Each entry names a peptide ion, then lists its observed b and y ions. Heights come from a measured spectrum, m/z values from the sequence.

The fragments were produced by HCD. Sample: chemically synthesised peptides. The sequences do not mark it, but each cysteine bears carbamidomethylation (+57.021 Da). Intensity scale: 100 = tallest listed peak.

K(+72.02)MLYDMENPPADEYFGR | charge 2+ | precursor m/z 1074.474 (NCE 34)
175.12 / 18 <y(1)+> | 232.14 / 9 <y(2)+> | 332.16 / 32 <b(2)+> | 379.21 / 7 <y(3)+> | 445.25 / 40 <b(3)+>
542.27 / 8 <y(4)+> | 671.31 / 31 <y(5)+> | 723.34 / 5 <b(5)+> | 786.34 / 6 <y(6)+> | 954.43 / 18 <y(8)+>
1051.48 / 100 <y(9)+> | 1165.53 / 23 <y(10)+> | 1294.57 / 16 <y(11)+> | 1425.61 / 16 <y(12)+> | 1540.64 / 14 <y(13)+>
1703.70 / 12 <y(14)+>

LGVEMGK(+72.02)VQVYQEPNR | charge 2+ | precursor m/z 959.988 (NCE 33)
171.11 / 20 <b(2)+> | 175.12 / 60 <y(1)+> | 270.18 / 25 <b(3)+> | 386.21 / 100 <y(3)+> | 643.32 / 32 <y(5)+>
806.38 / 97 <y(6)+> | 905.45 / 45 <y(7)+> | 1033.51 / 84 <y(8)+> | 1132.57 / 74 <y(9)+> | 1389.71 / 70 <y(11)+>

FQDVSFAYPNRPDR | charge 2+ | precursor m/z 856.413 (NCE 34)
175.12 / 93 <y(1)+> | 276.13 / 39 <b(2)+> | 290.15 / 3 <y(2)+> | 387.20 / 27 <y(3)+> | 391.16 / 77 <b(3)+>
459.23 / 5 <y(7)++> | 490.23 / 7 <b(4)+> | 494.75 / 4 <y(8)++> | 568.29 / 11 <y(9)++> | 577.26 / 4 <b(5)+>
611.80 / 21 <y(10)++> | 661.34 / 100 <y(11)++> | 718.85 / 16 <y(12)++> | 724.33 / 4 <b(6)+> | 754.40 / 17 <y(6)+>
782.88 / 9 <y(13)++> | 988.50 / 8 <y(8)+> | 1222.60 / 10 <y(10)+> | 1325.63 / 10 <b(11)+> | 1537.71 / 38 <b(13)+>